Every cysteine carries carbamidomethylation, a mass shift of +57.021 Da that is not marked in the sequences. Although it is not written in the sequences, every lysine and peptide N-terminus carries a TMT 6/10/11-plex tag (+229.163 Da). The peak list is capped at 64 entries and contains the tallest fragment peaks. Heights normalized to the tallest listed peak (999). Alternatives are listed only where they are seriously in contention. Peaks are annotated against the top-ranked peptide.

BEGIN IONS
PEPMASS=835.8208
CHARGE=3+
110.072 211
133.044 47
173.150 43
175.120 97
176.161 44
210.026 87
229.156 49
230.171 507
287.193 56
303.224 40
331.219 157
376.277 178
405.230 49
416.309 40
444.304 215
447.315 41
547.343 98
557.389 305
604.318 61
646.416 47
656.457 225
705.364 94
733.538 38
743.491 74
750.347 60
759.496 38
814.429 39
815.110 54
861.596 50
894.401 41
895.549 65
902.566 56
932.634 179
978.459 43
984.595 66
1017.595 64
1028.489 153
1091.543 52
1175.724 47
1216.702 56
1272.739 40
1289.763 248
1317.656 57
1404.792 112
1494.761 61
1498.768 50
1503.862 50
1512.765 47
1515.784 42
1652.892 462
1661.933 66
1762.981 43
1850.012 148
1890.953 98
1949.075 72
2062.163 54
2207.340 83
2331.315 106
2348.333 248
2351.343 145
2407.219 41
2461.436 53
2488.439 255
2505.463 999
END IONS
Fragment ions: 376.277: y1, 733.538: y2, 861.596: y3, 932.634: y4, 1175.724: y6, 1289.763: y7, 1404.792: y8, 1503.862: y9, 1661.933: y11, 1762.981: y12, 1850.012: y13, 1949.075: y14, 2062.163: y15, 331.219: b1, 444.304: b2, 557.389: b3, 656.457: b4, 743.491: b5, 1216.702: b10, 1272.739: y7-17, 984.595: b8-18, 303.224: a1, 416.309: a2, 2505.463: prec, 230.171: tag ion
Candidates, best first:
1. TLLVSTSAVDNNEAQKK (prob. 99%)
Modifications: only the fixed ones
Calculated mass: 2504.4419 Da
Precursor mass error: -0.5 ppm
Bonds covered: 14 of 16
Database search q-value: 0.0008
Source protein: RNA-binding protein 26 (RBM26, Q5T8P6)
Location: 710-726
Protein's organism: Homo sapiens
Measured neutral mass: 2504.441 Da
Residues the ladder does not order: S7-A8, N12-E13

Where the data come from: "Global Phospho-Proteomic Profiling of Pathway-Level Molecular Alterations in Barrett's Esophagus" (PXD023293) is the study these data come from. Biological source: Homo sapiens. The peptides result from digestion with trypsin. These spectra were measured on Q Exactive HF-X. Fragment m/z values are singly charged equivalents where a charge could be assigned, and as recorded otherwise.